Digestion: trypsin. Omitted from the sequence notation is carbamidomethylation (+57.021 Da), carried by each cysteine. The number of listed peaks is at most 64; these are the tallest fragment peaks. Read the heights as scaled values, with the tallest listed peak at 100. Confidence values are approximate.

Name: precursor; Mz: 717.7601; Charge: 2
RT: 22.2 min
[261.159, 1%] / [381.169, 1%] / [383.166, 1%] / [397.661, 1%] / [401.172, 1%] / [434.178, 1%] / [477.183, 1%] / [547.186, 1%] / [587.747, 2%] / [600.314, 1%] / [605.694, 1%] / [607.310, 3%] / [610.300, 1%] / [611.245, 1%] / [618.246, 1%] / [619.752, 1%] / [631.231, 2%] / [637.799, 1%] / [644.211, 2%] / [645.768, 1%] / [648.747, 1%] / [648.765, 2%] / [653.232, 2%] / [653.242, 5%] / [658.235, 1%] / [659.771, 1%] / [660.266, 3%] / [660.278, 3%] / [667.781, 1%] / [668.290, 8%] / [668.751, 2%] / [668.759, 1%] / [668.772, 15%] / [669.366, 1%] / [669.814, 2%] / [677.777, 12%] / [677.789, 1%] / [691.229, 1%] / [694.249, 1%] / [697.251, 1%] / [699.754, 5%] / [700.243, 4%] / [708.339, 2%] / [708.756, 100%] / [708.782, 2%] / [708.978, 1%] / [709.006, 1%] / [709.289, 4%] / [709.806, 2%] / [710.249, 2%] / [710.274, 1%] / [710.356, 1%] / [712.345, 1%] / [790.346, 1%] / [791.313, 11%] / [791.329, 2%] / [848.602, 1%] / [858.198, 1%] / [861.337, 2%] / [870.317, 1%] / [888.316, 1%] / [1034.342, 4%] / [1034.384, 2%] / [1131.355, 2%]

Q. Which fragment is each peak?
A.
mz,ion
547.186,y3
694.249,y4
791.313,y5
1034.342,y6
653.242,y8 2+
401.172,b3
644.211,b4
888.316,b6
1131.355,b7
383.166,b3-H2O
870.317,b6-H2O
668.772,precursor-H3PO4 2+
708.756,precursor-H2O 2+

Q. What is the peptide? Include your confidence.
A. ERDY[Phospho]PFY[Phospho]ER
Estimated confidence: 0.99